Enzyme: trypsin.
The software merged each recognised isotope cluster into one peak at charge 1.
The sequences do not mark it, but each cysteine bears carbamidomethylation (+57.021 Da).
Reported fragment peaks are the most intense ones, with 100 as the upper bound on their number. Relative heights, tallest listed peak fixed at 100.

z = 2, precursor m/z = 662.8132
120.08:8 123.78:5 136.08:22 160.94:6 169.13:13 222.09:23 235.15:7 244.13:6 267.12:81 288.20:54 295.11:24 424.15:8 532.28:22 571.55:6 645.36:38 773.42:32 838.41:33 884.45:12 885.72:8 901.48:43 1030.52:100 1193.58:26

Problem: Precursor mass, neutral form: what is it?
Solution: Computed: 1323.612 Da. Method: (m/z − 1.00728) × 2.

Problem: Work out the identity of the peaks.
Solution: y2 288.20 | y4 532.28 | y5 645.36 | y6 773.42 | y7 901.48 | y8 1030.52 | y9 1193.58 | b2 295.11 | b3 424.15 | y7-NH3 884.45 | a2 267.12 | imm(Y) 136.08

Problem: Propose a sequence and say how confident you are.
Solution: MYEQQLEN[+0.9840]LR - almost certain

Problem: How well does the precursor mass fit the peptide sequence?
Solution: -0.8 ppm, based on a calculated m/z of 662.8137.

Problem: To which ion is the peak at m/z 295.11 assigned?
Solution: The ion at m/z 295.11 is b2, corresponding to the first 2 residues (MY), charge 1+.